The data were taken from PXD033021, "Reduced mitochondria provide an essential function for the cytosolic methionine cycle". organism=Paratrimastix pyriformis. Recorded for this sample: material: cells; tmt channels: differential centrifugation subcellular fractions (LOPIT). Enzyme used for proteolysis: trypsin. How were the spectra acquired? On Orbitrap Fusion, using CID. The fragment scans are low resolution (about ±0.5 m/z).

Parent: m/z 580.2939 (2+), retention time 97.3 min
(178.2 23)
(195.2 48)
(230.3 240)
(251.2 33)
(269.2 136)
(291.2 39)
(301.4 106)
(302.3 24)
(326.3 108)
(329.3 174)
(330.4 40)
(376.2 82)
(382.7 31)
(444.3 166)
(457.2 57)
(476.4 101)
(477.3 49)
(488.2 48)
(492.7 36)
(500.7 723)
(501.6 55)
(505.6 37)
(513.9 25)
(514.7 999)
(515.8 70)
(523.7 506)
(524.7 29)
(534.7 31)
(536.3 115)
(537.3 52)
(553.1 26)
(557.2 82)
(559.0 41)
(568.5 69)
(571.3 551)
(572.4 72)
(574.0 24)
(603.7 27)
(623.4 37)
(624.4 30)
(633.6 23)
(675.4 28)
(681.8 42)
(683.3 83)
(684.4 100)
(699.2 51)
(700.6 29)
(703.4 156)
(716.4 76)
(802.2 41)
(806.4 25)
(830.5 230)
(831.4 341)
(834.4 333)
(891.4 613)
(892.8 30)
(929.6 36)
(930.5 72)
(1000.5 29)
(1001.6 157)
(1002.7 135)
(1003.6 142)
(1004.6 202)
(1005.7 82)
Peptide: [+229.1629]-VDQMMGHL - high
Modifications: a TMT 6/10/11-plex tag on the N-terminus | Share of listed intensity explained: 49% | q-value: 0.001 | From protein: dihydropyrimidine dehydrogenase (NADP(+)) (PAPYR_2780, A0ABQ8UP25) | Residues: 96-103 | Neutral mass: 1158.573 Da
Ions assigned:
b7++: 514.7
b6+: 891.4
p-H2O++: 571.3
y7+: 831.4
b5+: 834.4
b1+: 329.3
b2+: 444.3
b4+: 703.4
y2+: 269.2
y3+: 326.3
a1+: 301.4
y6+: 716.4
y4+: 457.2
y6-NH3+: 699.2
y2-H2O+: 251.2
a7+: 1000.5
a4+: 675.4
a5+: 806.4